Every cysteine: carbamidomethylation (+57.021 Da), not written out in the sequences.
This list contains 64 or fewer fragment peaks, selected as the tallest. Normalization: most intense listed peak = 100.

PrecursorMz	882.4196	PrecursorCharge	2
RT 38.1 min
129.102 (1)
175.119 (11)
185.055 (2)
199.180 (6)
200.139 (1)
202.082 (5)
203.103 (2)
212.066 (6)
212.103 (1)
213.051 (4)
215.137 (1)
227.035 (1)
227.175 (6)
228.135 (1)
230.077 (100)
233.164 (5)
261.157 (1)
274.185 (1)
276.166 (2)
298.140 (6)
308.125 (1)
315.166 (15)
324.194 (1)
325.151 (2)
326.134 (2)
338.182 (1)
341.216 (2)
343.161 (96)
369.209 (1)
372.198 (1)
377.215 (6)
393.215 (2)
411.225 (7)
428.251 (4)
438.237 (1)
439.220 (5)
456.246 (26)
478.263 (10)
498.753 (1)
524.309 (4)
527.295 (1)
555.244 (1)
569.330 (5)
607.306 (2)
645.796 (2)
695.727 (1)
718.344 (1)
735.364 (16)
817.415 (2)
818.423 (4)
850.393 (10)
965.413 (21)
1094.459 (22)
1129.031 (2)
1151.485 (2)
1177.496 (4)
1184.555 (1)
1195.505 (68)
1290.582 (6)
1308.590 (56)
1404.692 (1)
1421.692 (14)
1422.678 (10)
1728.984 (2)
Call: DNLLLTEDDQETTTR
ID confidence: 0.99
Could also be: none
Chemical formula: C71H118N20O32; Monoisotopic mass: 1762.8221 Da; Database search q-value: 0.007; Source protein: DNA (cytosine-5)-methyltransferase 3-like (Dnmt3l, Q9CWR8); Residues: 322-336; Protein's organism: Mus musculus; Observed mass: 1762.825 Da; Peptide ends: one end was not made by the enzyme; Residues the ladder does not order: D1-N2
Matched peaks: 175.119 (y1), 199.180 (int. LL-CO), 200.139 (int. NL-CO), 202.082 (a2), 203.103 (int. TT), 212.066 (b2-H2O), 213.051 (b2-NH3), 215.137 (int. LT), 227.175 (int. LL), 228.135 (int. NL), 230.077 (b2), 276.166 (y2), 315.166 (a3), 325.151 (b3-H2O), 326.134 (b3-NH3), 341.216 (int. NLL), 343.161 (b3), 377.215 (y3), 428.251 (a4), 438.237 (b4-H2O), 439.220 (b4-NH3), 456.246 (b4), 478.263 (y4), 569.330 (b5), 607.306 (y5), 645.796 (y11-H2O 2+), 735.364 (y6), 850.393 (y7), 965.413 (y8), 1094.459 (y9), 1177.496 (y10-H2O), 1195.505 (y10), 1290.582 (y11-H2O), 1308.590 (y11)

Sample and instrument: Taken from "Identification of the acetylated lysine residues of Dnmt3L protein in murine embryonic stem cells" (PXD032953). The sample was taken from Mus musculus. The sample was digested using trypsin. Recorded on Q Exactive.